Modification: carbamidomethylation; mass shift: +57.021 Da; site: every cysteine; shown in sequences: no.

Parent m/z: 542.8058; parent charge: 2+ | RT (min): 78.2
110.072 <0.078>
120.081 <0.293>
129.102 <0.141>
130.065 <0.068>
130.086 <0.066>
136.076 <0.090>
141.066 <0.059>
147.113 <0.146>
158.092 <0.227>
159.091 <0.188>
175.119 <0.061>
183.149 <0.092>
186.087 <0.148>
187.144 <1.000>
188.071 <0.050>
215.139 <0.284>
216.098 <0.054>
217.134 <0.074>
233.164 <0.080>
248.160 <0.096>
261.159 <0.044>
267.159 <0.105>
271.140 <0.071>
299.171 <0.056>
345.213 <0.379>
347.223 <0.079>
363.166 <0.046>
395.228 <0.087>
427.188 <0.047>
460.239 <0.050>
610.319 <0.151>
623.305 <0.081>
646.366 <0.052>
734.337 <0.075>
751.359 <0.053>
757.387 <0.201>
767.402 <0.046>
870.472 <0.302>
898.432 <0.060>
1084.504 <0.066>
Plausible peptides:
- TIIFSQFTK (99%)
Modifications: none | Monoisotopic mass: 1083.5964 Da | Intensity explained: 56% | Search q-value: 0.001 | Neutral mass: 1083.597 Da | Stretches of unproven order: T1-I2, S5-Q6
Explained peaks:
147.113: y1
248.160: y2
395.228: y3
610.319: y5
757.387: y6
870.472: y7
215.139: b2
129.102: y1-18
130.086: y1-17
187.144: a2
216.098: int. SQ
233.164: int. IF-28
261.159: int. IF
363.166: int. FSQ
120.081: F immonium

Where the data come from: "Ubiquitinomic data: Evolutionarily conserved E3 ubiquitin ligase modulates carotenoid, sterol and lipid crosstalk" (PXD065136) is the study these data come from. Origin (species): Phaffia rhodozyma. Recorded for this sample: strain: CBS 6938; material: cells; time: 12 h culture; extract: K-ε-GG ubiquitin remnant peptide enrichment. Protease used: trypsin. Instrument and fragmentation method: Q Exactive HF-X, HCD.